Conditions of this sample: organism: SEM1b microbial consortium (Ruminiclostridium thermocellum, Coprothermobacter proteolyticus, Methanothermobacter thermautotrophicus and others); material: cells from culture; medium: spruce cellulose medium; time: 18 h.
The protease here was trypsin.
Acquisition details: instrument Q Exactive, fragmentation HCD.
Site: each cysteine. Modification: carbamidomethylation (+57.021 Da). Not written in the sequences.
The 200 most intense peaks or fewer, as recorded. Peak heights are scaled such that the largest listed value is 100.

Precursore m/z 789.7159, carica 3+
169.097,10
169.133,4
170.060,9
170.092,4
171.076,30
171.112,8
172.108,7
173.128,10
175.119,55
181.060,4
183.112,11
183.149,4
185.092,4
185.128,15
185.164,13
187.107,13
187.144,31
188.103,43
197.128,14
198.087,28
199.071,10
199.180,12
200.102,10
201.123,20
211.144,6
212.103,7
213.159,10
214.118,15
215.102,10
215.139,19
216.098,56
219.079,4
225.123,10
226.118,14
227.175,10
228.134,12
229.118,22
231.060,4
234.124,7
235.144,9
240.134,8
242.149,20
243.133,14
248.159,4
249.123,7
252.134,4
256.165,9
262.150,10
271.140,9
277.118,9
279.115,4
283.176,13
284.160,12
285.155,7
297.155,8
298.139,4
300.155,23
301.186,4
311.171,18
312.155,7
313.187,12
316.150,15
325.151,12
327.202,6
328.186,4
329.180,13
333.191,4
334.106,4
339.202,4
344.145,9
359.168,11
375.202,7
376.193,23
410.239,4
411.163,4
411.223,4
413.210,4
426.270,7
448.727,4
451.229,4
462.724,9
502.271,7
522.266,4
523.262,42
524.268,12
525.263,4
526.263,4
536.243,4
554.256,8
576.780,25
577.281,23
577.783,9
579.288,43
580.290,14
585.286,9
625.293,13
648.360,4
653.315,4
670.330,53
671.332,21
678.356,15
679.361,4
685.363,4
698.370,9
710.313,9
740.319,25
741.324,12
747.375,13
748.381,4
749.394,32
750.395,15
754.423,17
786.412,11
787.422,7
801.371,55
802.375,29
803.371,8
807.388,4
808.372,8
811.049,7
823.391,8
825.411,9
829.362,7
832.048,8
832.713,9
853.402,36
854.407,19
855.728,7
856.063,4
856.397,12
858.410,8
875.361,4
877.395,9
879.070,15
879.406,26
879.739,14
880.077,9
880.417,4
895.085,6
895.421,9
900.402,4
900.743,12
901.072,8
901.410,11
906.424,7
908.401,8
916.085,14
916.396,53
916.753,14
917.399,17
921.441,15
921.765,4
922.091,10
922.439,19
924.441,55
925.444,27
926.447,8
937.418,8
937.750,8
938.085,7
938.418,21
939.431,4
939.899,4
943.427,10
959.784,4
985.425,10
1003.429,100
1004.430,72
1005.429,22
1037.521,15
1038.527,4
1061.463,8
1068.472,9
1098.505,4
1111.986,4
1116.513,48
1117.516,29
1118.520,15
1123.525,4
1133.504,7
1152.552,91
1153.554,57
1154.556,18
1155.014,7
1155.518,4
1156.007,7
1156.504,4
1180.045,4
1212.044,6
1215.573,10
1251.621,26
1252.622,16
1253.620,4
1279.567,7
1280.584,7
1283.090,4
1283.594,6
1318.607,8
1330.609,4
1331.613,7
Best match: TLDSHADIALDVLSDMFFNSR - confident
Molecular formula: C103H159N27O35S; Mass error: +1.9 ppm; Intensity explained: 53%; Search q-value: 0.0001; Species: Acetivibrio thermocellus; Observed mass: 2366.126 Da
Peaks accounted for: 1003.429 (y8); 1152.552 (b11); 1004.430 (y8 isotope); 1153.554 (b11 isotope); 175.119 (y1); 801.371 (y6); 924.441 (b9); 916.396 (y7); 670.330 (y5); 1116.513 (y9); 523.262 (y4); 853.402 (b8); 187.144 (a2); 802.375 (y6 isotope); 1117.516 (y9 isotope); 925.444 (b9 isotope); 1251.621 (b12); 740.319 (b7); 576.780 (b11++); 577.281 (b11++ isotope); 376.193 (y3); 300.155 (int(ADI)); 1005.429 (y8 2nd isotope); 229.118 (int(LD)); 671.332 (y5 isotope); 201.123 (int(LS)); 854.407 (b8 isotope); 215.139 (b2); 1154.556 (b11 2nd isotope); 917.399 (y7 isotope); 1252.622 (b12 isotope); 316.150 (int(LDS)); 1037.521 (b10); 185.128 (int(IA)); 1118.520 (y9 2nd isotope); 197.128 (b2-H2O); 625.293 (b6); 185.164 (int(VL-CO)); 187.107 (int(DV-CO)); 524.268 (y4 isotope); 741.324 (b7 isotope); 183.112 (int(LS-H2O)); 359.168 (y3-NH3); 1215.573 (y10); 213.159 (int(VL)); 215.102 (int(DV)); 262.150 (y2); 173.128 (int(LS-CO)); 985.425 (y8-H2O); 825.411 (a8); 462.724 (b9++); 577.783 (b11++ 2nd isotope); 554.256 (b5); 926.447 (b9 2nd isotope); 312.155 (b3-H2O); 906.424 (b9-H2O); 1253.620 (b12 2nd isotope); 411.163 (int(DSHA)); 1330.609 (y11); 1038.527 (b10 isotope); 328.186 (int(LDV)); 298.139 (int(LDS-H2O)); 526.263 (a5); 1098.505 (y9-H2O); 536.243 (b5-H2O); 334.106 (int(SDM)); 279.115 (int(MF))